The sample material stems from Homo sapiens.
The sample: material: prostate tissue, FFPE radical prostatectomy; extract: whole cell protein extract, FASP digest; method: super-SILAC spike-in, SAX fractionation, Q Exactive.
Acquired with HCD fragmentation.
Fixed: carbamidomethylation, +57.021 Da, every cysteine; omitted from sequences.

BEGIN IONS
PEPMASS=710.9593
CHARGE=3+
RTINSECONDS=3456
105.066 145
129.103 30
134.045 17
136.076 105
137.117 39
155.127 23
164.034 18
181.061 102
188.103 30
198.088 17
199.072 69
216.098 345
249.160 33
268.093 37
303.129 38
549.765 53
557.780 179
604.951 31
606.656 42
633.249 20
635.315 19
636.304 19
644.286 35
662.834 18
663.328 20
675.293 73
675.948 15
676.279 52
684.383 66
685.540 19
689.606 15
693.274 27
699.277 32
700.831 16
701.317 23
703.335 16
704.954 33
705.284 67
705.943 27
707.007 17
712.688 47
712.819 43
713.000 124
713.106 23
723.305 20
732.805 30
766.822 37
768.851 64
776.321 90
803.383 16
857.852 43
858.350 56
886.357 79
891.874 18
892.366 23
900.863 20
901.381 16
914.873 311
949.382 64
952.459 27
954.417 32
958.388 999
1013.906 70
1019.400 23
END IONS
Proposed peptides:
#1 SQSGGYSDRSSGGSYRDSYD (prob. 90%)
Calculated mass: 2129.8522 Da | Precursor mass error: +1.8 ppm | From protein: Cold-inducible RNA-binding protein (CIRBP, Q14011) | Location: 146-165 | Taxon: Homo sapiens | Stretches of unproven order: S1-Q2, R9-S11, G12-Y19
Fragment matches:
ion	m/z
y18++	958.388
b2	216.098
y17++	914.873
immonium Y	136.076
y14++	776.321
y16++	886.357
y12++	675.293
y19-NH3++	1013.906
b2-NH3	199.072
prec-NH3+++	705.284
y18-H2O++	949.382
y15++ 13C	858.350
y15++	857.852
b3	303.129
prec-H2O+++	704.954
a2	188.103
y13++	732.805
y9	1019.400
b2-H2O	198.088
y1	134.045